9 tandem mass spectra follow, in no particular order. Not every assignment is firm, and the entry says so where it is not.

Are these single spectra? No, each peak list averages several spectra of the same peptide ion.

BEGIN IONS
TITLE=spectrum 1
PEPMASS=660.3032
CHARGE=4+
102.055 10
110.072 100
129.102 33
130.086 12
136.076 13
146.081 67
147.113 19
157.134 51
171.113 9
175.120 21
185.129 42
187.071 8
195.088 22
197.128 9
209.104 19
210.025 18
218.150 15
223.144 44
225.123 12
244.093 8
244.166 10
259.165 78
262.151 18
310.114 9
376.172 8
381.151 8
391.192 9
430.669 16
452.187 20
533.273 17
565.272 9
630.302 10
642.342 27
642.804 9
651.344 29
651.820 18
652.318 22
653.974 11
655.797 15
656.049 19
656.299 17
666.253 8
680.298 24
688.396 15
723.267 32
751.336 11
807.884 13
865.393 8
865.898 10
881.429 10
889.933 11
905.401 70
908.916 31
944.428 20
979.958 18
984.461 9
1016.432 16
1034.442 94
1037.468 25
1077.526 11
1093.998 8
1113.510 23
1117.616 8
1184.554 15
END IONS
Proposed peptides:
- HGDAALDAASDSVRPLTTHGC[+57.0215]DESR (firm)
Mods: carbamidomethylation on C21
Calculated mass: 2637.1838 Da
Backbone bonds with an ion: 16 of 24
Peak labels:
  110.072 imm H
  723.267 y6
  908.916 y16++
  1037.468 y19++
  680.298 b7
  195.088 b2
  175.120 y1
  452.187 b5
  944.428 y17++
  656.049 precursor-NH3++++
  262.151 y2
  979.958 y18++
  656.299 precursor-NH3++++ 13C
  430.669 y7++
  655.797 precursor-H2O++++
  807.884 y14++
  751.336 b8
  889.933 b18++
  865.898 y15++ 13C
  102.055 imm E
  881.429 b18-NH3++
  565.272 b6
  391.192 y3
  310.114 b3
  376.172 b8++
  244.093 internal GDA
  1093.998 y20++
  865.393 y15++
  666.253 y5
  381.151 b4

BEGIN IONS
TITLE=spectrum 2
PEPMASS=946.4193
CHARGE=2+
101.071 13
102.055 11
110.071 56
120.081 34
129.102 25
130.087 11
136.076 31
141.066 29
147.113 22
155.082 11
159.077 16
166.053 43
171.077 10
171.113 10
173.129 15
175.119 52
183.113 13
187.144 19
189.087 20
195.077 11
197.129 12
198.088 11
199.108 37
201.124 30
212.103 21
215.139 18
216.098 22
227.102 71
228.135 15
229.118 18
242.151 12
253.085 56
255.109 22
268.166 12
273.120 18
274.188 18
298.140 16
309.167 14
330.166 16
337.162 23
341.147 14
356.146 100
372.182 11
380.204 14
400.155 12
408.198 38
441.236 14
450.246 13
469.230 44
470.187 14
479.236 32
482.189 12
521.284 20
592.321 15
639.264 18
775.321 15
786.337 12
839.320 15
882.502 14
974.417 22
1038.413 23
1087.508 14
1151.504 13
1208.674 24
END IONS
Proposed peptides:
- GTNPEELIGAAHAAC[+57.0215]FSM[+15.9949] (good)
Mods: carbamidomethylation on C15 and oxidation on M18
Calculated mass: 1890.8240 Da
Backbone bonds with an ion: 8 of 17
Protein match: Peroxiredoxin OsmC (osmC, P0C0L2)
Peak labels:
  356.146 internal PEE
  253.085 y2
  110.071 imm H
  469.230 internal PEEL
  166.053 y1
  120.081 imm F
  141.066 b2-H2O
  1038.413 y10
  337.162 internal GAAH
  974.417 y10-CH4SO
  255.109 b3-H2O
  189.087 y2-CH4SO
  273.120 b3
  159.077 b2
  775.321 y7-CH4SO
  839.320 y7
  470.187 internal NPEE
  341.147 internal NPE
  1087.508 y11-CH4SO
  1151.504 y11
  482.189 b5-NH3
  400.155 y3
  242.151 internal IGA
  102.055 imm E
  372.182 internal EEL

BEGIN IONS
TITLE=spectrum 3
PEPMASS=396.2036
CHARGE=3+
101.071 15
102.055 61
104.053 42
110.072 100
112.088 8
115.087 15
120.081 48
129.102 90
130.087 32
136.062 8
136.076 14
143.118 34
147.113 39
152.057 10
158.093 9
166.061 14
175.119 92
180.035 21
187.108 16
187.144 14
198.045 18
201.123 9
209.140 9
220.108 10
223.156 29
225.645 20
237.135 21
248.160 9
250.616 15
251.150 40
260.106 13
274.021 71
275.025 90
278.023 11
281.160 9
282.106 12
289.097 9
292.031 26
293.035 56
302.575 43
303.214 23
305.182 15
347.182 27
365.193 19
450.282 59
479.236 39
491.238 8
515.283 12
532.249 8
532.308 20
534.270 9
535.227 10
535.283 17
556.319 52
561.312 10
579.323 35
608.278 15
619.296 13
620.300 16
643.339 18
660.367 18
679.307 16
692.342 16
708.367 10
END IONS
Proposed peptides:
- HLNNEEFKR (firm)
Mods: none
Calculated mass: 1185.5891 Da
Backbone bonds with an ion: 7 of 8
Peak labels:
  110.072 imm H
  175.119 y1
  102.055 imm E
  450.282 y3
  120.081 imm F
  251.150 b2
  479.236 b4
  579.323 y4
  223.156 a2
  347.182 b3-H2O
  303.214 y2
  225.645 y3++
  365.193 b3
  608.278 b5
  708.367 y5
  561.312 y4-H2O
  158.093 y1-NH3
  281.160 y4-H2O++
  112.088 imm R-NH3

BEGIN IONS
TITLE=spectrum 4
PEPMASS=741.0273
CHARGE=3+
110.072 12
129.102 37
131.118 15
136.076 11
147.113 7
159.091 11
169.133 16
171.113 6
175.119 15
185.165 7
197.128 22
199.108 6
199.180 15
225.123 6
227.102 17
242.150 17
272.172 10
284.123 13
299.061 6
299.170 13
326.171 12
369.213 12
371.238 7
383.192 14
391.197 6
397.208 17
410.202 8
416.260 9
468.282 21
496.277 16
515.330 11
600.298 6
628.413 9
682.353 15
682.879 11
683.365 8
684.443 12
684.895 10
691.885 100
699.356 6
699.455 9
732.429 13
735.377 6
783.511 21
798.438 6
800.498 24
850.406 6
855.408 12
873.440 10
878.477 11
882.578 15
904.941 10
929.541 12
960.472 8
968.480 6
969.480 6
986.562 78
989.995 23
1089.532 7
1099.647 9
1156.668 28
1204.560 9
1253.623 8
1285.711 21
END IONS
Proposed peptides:
- HNVSLTYEQWLDYPDGRK (tentative)
Peak labels:
  129.102 y1-H2O
  110.072 imm H
  159.091 imm W
  136.076 imm Y
  147.113 y1
  735.377 y6
  850.406 y7

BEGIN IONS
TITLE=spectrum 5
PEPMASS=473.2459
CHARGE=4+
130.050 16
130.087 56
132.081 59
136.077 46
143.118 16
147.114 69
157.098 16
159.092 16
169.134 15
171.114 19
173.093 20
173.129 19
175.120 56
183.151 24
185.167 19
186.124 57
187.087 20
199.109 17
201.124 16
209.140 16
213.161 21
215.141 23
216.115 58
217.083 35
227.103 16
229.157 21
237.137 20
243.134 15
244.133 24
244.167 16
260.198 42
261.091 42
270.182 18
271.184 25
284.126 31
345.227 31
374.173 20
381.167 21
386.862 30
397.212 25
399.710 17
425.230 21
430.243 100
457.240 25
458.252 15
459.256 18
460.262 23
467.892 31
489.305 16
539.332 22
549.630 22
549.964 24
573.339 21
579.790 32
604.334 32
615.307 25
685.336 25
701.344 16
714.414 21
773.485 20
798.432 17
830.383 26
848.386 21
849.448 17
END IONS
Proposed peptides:
- GWHVIRDIDGHDAASIK (firm)
Mods: none
Calculated mass: 1888.9544 Da
Backbone bonds with an ion: 7 of 16
Protein match: Transketolase 1 (tktA, P27302)
Peak labels:
  147.114 y1
  216.115 a2
  130.087 y1-NH3
  260.198 y2
  604.334 y6
  467.892 b12+++
  549.964 y15+++ 13C
  549.630 y15+++
  381.167 b3
  798.432 y8
  399.710 y8++
  701.344 b12++
  489.305 y5
  159.092 imm W
  201.124 y4-NH3++

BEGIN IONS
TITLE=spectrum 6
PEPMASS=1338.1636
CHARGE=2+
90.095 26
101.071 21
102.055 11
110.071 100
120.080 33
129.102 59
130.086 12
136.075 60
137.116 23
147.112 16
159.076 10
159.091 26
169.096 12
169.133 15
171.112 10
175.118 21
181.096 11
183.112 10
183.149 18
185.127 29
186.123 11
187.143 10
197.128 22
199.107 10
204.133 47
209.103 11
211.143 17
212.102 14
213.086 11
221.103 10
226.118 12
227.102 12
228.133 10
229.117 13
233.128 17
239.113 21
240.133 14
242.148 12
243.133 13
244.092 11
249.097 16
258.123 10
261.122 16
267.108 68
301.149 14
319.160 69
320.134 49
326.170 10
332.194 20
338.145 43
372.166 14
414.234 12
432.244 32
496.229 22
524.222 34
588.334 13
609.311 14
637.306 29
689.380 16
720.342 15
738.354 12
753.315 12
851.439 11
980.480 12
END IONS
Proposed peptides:
- HEAWITLEKAYEDAETVTGVIN[+0.9840]GK (firm)
Mods: deamidation on N22
Calculated mass: 2674.3126 Da
Backbone bonds with an ion: 13 of 23
Protein match: Small ribosomal subunit protein bS1 (rpsA, P0AG67)
Peak labels:
  110.071 imm H
  319.160 y3
  267.108 b2
  136.075 imm Y
  129.102 y1-H2O
  320.134 b3-H2O
  204.133 y2
  338.145 b3
  524.222 b4
  432.244 y4
  637.306 b5
  159.091 imm W
  496.229 a4
  239.113 a2
  147.112 y1
  249.097 b2-H2O
  689.380 y7
  720.342 b6-H2O
  301.149 y3-H2O
  609.311 a5
  229.117 internal IN[+0.9840]
  588.334 y6
  243.133 internal LE
  414.234 y4-H2O
  980.480 b8
  130.086 y1-NH3
  738.354 b6
  186.123 y2-H2O
  102.055 imm E
  851.439 b7
  258.123 internal AW
  159.076 internal TG

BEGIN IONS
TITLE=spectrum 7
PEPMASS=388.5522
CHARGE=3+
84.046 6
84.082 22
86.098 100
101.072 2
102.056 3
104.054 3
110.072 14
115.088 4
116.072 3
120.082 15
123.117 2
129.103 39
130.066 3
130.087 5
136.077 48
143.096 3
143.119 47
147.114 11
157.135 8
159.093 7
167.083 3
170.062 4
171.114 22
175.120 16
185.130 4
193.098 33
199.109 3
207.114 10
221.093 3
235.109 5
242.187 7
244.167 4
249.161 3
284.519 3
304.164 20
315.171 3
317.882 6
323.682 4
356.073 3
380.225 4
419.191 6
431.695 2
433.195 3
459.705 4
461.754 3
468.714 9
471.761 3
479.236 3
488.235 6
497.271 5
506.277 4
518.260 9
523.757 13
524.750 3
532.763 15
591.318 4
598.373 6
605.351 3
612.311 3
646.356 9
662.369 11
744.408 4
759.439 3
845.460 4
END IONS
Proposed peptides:
- GLAYIKVN[+0.9840]ER (firm)
Mods: deamidation on N8
Calculated mass: 1162.6346 Da
Backbone bonds with an ion: 8 of 9
Protein match: Aspartate--tRNA ligase (aspS, P21889)
Peak labels:
  86.098 imm L/I
  136.077 imm Y
  143.119 a2
  171.114 b2
  84.082 imm K-NH3
  304.164 y2
  175.120 y1
  207.114 internal AY-CO
  646.356 y5
  518.260 y4
  157.135 internal LA-CO
  242.187 internal IK
  84.046 imm E-H2O
  419.191 y3
  235.109 internal AY
  497.271 y8++
  380.225 y6++
  323.682 y5++
  185.130 internal LA
  461.754 y7++
  102.056 imm E
  759.439 y6
  315.171 y5-NH3++

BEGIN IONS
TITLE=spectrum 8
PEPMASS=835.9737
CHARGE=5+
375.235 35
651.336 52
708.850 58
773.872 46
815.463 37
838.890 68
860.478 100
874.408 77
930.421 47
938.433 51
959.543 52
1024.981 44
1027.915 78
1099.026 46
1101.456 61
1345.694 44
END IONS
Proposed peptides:
- GMQLYFERHDGSAATC[+57.0215]DDFVQAMEDASNVDLSHFRR (tentative)
Peak labels:
  1027.915 b18++
  874.408 y15++
  838.890 y14++
  1101.456 b19++
  708.850 y12++
  651.336 y11++
  938.433 y16++
  815.463 y6

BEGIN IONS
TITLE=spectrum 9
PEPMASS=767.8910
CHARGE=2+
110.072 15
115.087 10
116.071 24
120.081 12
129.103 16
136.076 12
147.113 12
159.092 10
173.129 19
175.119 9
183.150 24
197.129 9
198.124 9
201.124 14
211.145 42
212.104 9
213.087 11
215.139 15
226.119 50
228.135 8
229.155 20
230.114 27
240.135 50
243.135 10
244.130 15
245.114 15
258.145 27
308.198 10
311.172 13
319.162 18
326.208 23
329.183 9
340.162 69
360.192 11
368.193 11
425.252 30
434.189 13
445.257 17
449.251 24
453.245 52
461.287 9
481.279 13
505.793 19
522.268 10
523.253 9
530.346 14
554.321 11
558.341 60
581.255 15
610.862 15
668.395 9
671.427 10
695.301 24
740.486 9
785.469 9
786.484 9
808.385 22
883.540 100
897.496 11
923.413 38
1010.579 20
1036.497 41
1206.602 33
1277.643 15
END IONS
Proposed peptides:
- GSLAGLLDINFDGDK (firm)
Mods: none
Calculated mass: 1533.7675 Da
Backbone bonds with an ion: 10 of 14
Peak labels:
  240.135 b3-H2O
  1036.497 y9
  923.413 y8
  1206.602 y11
  258.145 b3
  695.301 y6
  808.385 y7
  319.162 y3
  129.103 y1-H2O
  581.255 y5
  245.114 y2-NH3
  1277.643 y12
  244.130 y2-H2O
  311.172 b4-H2O
  434.189 y4
  481.279 b6-H2O
  120.081 imm F
  147.113 y1
  368.193 b5-H2O
  329.183 b4

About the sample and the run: The origin of the sample is Escherichia coli. Fragmentation was carried out by HCD.